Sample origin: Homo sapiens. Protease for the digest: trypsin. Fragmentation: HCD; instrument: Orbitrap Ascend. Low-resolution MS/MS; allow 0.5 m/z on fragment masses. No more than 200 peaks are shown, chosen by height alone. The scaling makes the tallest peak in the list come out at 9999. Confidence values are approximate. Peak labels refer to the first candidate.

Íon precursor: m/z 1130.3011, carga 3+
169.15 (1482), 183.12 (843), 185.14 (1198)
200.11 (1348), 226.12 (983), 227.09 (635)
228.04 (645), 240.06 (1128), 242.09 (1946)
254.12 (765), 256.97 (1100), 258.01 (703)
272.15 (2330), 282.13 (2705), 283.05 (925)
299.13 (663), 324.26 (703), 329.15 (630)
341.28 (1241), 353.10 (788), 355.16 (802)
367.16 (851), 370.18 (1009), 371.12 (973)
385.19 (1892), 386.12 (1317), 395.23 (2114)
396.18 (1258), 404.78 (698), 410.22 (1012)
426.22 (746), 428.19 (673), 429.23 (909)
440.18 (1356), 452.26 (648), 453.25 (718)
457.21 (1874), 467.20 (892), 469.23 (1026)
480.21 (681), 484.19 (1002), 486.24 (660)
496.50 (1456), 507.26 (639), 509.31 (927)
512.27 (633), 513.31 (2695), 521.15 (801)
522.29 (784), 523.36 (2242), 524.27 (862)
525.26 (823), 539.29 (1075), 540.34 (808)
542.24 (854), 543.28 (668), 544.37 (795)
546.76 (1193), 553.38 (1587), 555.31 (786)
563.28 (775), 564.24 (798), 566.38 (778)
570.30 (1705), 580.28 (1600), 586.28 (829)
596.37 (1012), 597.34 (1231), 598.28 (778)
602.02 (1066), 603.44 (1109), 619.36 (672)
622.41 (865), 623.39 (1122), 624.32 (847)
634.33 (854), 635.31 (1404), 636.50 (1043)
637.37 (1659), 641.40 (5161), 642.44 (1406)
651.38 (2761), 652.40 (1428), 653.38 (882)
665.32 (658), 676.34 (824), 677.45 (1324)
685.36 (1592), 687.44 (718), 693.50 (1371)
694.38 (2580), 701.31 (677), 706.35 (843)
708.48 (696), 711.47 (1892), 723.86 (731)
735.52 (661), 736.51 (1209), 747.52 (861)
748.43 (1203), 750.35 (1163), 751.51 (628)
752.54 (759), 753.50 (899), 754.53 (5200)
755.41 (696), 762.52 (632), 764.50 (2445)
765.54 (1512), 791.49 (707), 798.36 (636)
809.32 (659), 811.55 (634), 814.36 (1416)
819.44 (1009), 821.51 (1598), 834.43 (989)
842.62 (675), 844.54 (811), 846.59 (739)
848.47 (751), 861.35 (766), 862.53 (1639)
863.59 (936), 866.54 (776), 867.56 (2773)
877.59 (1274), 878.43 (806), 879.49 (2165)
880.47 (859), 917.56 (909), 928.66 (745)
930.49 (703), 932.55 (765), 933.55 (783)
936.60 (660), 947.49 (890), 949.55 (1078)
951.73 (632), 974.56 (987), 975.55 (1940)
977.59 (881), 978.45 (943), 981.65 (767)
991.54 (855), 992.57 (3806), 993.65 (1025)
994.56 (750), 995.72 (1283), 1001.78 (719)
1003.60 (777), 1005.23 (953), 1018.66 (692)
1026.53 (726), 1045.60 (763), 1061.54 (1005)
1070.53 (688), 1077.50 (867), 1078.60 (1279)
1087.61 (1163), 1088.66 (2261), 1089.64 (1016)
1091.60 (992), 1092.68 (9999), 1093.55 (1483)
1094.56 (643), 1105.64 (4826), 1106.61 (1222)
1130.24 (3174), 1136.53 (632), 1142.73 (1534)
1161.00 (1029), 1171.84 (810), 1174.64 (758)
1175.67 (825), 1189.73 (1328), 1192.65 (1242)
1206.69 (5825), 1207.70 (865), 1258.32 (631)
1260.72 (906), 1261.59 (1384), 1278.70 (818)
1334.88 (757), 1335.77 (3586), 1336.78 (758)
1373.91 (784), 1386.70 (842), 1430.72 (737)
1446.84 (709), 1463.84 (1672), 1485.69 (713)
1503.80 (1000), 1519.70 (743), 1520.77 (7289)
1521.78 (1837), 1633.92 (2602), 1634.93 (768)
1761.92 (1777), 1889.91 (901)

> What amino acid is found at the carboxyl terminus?
Arginine, i.e. R.

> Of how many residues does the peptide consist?
30 residues.

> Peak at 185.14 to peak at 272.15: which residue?
A gap of 87.01 fits serine (S), residue mass 87.03.

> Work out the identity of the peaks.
{"185.14": "y(1)", "228.04": "b(2)", "254.12": "y(2)-H2O", "272.15": "y(2)", "324.26": "b(3)-NH3", "341.28": "b(3)", "385.19": "y(3)", "452.26": "b(4)-NH3", "469.23": "b(4)", "513.31": "y(4)", "580.28": "b(5)-NH3", "597.34": "b(5)", "623.39": "y(5)-H2O", "641.40": "y(5)", "642.44": "y(5) M+1", "694.38": "b(6)-NH3", "711.47": "b(6)", "754.53": "y(6)", "755.41": "y(6) M+1", "791.49": "b(7)-NH3", "867.56": "y(7)", "879.49": "b(8)", "880.47": "b(8) M+1", "974.56": "b(9)-H2O", "975.55": "b(9)-NH3", "977.59": "y(8)-H2O", "992.57": "b(9)", "993.65": "b(9) M+1", "995.72": "y(8)", "1018.66": "b(19)-H2O++", "1087.61": "b(10)-H2O", "1088.66": "b(10)-NH3", "1089.64": "b(10)-NH3 M+1", "1092.68": "y(9)", "1093.55": "y(9) M+1", "1105.64": "b(10)", "1106.61": "b(10) M+1", "1142.73": "y(20)++", "1189.73": "y(10)-NH3", "1206.69": "y(10)", "1207.70": "y(10) M+1", "1335.77": "y(11)", "1336.78": "y(11) M+1", "1446.84": "y(12)-NH3", "1463.84": "y(12)", "1503.80": "y(13)-NH3", "1520.77": "y(13)", "1521.78": "y(13) M+1", "1633.92": "y(14)", "1634.93": "y(14) M+1", "1761.92": "y(15)"}

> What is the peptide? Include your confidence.
QVIQQNPALLPALLQQLGQENPQLLQQISR(+10) (99%)

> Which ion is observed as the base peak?
Peak at m/z 1092.68, assigned y(9): the last 9 residues (PQLLQQISR), charge 1+.

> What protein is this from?
UV excision repair protein RAD23 homolog A (RAD23A, P54725), residues 246 to 275.